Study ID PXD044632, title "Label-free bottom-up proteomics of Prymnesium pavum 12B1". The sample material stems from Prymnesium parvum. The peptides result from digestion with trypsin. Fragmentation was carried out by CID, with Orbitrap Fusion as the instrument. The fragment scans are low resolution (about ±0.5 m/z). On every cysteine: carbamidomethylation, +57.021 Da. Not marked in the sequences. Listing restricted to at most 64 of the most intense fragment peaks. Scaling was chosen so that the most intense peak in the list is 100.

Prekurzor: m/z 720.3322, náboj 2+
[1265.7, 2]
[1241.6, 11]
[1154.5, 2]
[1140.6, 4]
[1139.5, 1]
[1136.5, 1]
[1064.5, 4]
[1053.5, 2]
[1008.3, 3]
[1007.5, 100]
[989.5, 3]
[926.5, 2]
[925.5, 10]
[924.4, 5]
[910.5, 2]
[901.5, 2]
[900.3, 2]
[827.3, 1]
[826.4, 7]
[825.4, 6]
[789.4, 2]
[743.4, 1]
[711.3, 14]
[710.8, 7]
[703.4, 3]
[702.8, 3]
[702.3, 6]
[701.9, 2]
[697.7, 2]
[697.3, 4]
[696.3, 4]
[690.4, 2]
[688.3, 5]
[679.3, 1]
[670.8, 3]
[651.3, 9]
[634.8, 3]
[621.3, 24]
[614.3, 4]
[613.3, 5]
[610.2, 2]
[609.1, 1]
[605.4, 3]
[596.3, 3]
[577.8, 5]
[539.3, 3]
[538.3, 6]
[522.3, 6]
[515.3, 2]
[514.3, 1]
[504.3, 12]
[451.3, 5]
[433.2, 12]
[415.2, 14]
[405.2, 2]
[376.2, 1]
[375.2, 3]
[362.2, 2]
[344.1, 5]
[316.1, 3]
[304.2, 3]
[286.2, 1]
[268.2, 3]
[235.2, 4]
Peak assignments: y(2) +ER (304.2) | y(3) +F (451.3) | y(4) +A (522.3) | y(5) +E (651.3) | y(7) +CV (910.5) | y(8) +P (1007.5) | y(9)++ +M(+15.99) (577.8) | y(10) +S (1241.6) | y(10)++ (621.3) | y(11)++ +V (670.8) | b(4) (433.2) | b(6) +PC (690.4) | b(7) +V (789.4) | b(11) (1265.7) | b(3)-H2O (268.2) | b(4)-H2O (415.2) | b(8)-H2O (900.3) | y(4)-H2O or y(8)++ (504.3) | p-H2O++ (711.3)
Top candidate: VVSM(+15.99)PCVEAFER
Chance of being right: 99%
Not ruled out: none close
Formula: C61H98N16O20S2 | Calculated mass: 1438.6585 Da | Share of listed intensity explained: 61% | Source protein: Transketolase (AB1Y20_001619, A0AB34K965) | Residues: 618-629 | Order taken from the database: none